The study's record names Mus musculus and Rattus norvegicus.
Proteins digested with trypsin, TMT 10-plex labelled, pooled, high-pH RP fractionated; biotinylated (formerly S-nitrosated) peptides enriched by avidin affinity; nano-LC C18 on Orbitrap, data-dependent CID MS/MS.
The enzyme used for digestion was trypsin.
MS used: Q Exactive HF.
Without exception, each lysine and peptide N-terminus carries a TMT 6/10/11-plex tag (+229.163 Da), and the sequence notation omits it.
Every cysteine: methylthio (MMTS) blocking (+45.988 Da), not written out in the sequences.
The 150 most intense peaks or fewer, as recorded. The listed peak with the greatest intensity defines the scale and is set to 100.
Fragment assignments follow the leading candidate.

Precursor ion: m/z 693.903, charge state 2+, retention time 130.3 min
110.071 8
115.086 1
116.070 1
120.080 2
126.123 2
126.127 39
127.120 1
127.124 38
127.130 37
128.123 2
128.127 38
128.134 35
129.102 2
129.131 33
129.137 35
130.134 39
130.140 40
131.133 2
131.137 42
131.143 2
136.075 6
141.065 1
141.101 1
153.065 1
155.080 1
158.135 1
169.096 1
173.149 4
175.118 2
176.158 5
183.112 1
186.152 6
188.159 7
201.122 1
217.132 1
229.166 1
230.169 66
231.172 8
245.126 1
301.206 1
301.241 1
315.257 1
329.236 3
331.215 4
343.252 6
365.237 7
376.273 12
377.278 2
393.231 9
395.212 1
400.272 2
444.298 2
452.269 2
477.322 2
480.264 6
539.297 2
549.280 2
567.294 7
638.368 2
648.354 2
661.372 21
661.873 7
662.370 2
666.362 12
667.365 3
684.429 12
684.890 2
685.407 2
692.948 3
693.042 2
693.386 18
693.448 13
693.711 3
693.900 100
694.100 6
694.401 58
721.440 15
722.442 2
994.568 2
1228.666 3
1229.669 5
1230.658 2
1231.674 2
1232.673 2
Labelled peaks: 376.273 y1+, 477.322 y2+, 721.440 y4+, 994.568 y7+, 393.231 b1+, 480.264 b2+, 567.294 b3+, 666.362 b4+, 549.280 b3-H2O+, 648.354 b4-H2O+, 365.237 a1+, 452.269 a2+, 539.297 a3+, 638.368 a4+, 684.890 p-H2O++, 693.900 p++, 120.080 imm(F), 136.075 imm(Y), 230.169 intact tag, 126.123 reporter, 126.127 reporter, 127.120 reporter, 127.124 reporter, 127.130 reporter, 128.123 reporter, 128.127 reporter, 128.134 reporter, 129.131 reporter, 129.137 reporter, 130.134 reporter, 130.140 reporter, 131.133 reporter, 131.137 reporter, 131.143 reporter, 231.172 intact tag isotope, 377.278 y1+ isotope, 667.365 b4+ isotope, 694.401 p++ isotope, 722.442 y4+ isotope
First choice: YSSVPFTK, firm, 99%
Modifications: only the fixed ones; Elemental formula: C60[13C]8H105N11[15N]2O17; Protein: Exocyst complex component 7 (Exoc7, O54922); Observed mass: 1385.791 Da; Order not shown by the fragments: P5-F6